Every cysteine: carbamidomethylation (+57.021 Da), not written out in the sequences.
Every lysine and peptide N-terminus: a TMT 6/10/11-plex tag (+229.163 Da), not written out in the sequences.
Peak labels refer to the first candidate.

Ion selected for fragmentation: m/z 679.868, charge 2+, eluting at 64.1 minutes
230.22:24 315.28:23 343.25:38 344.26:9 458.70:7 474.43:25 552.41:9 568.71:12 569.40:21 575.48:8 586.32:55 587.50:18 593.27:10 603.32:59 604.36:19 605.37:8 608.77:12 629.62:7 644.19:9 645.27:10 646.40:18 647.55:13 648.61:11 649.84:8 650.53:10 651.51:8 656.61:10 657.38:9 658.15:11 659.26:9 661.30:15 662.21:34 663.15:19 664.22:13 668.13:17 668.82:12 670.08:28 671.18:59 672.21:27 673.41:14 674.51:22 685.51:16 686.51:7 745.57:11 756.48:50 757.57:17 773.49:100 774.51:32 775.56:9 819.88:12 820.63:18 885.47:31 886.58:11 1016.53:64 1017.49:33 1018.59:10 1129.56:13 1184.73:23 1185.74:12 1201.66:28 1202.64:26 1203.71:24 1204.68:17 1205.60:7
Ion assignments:
315.28	a1
343.25	b1
474.43	b2
575.48	a3
586.32	y5
587.50	y5 M+1
603.32	b3
604.36	b3 M+1
646.40	a4
671.18	precursor-H2O++
674.51	b4
685.51	y6
686.51	y6 M+1
756.48	y7
757.57	y7 M+1
773.49	b5
774.51	b5 M+1
885.47	y8
886.58	y8 M+1
1016.53	y9
1017.49	y9 M+1
1184.73	b9
1185.74	b9 M+1
Putative peptide: IMEAVPANER
Match confidence: almost certain, 99%
Modifications: only the fixed ones; Elemental formula: C55[13C]4H100N15[15N]O18S; Calculated monoisotopic mass: 1357.7227 Da; Explained intensity: 56%; Cleavages seen: 6 of 9; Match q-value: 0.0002; Protein match: Metallo-beta-lactamase domain-containing protein (Synpcc7942_0937, Q31PQ2)

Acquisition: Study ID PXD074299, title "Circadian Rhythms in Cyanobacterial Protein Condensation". The sample was prepared from Synechococcus elongatus PCC 7942 = FACHB-805. Experimental condition: strain: PCC 7942; time: dawn; extract: soluble supernatant fraction. The sample was digested using trypsin. Precursors were fragmented using CID; instrument: Orbitrap Fusion Lumos. Fragment tolerance: 0.5 m/z.